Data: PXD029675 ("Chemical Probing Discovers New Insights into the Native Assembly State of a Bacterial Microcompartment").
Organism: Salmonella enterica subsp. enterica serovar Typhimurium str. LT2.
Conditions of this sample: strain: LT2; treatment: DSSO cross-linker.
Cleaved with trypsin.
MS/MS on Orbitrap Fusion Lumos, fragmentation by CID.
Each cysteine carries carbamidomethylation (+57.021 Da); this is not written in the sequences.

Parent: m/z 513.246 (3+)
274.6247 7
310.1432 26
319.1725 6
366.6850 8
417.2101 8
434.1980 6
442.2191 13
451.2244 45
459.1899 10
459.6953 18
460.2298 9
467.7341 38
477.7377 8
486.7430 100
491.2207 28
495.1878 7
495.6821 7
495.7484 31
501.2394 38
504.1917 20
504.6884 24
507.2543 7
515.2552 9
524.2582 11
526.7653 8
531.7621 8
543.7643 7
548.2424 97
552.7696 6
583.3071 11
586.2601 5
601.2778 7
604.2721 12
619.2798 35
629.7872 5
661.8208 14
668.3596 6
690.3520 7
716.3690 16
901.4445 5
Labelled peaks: 319.1725 [y3], 434.1980 [y4], 491.2207 [y5], 548.2424 [y6], 274.6247 [y6(2+)], 619.2798 [y7], 310.1432 [y7(2+)], 366.6850 [y8(2+)], 417.2101 [y9(2+)], 467.7341 [y10(2+)], 531.7621 [y12(2+)], 661.8208 [y14(2+)], 604.2721 [b7], 586.2601 [b7-H2O], 901.4445 [b10-H2O]
Proposed sequence: GGTPYGATTIAGGDGSR - secure, 99%
Modified residues: none
Molecular formula: C63H100N20O25
Calculated mass: 1536.7168 Da
Matched intensity: 41%
Bonds covered: 10 of 16
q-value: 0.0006
Observed mass: 1536.716 Da
Order not fixed by the main ion series: G1-T3, P4-Y5, G6-A7, G15-R17